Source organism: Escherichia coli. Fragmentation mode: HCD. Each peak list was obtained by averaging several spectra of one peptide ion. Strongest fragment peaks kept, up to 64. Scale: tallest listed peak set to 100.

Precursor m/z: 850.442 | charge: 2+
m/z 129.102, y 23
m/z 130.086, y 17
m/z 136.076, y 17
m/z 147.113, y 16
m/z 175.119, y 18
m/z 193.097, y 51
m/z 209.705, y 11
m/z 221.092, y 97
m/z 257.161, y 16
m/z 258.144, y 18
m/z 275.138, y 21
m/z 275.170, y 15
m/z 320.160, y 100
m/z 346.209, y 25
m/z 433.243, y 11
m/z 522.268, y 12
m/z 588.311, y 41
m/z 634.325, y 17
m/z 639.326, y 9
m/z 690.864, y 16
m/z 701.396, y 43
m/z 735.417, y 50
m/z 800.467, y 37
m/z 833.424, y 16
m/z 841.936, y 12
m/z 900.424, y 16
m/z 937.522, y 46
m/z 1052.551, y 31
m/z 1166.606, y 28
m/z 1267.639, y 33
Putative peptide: GYVLTNN[+0.9840]HVINQAQK
Probability correct: 0.95
Modifications: deamidation on N7
Elemental formula: C74H118N22O24
Backbone bonds with an ion: 12 of 14
Protein's organism: Escherichia coli
Ions assigned:
320.16,b3
221.09,b2
193.10,a2
937.52,y8
701.40,y6
588.31,y5
800.47,y7
1267.64,y11
1052.55,y9
1166.61,y10
346.21,y3
129.10,y1-H2O
258.14,y2-NH3
634.33,y11^2
136.08,immonium Y
130.09,y1-NH3
900.42,b8
257.16,y2-H2O
690.86,y12^2
147.11,y1
275.17,y2
841.94,p-NH3^2
433.24,b4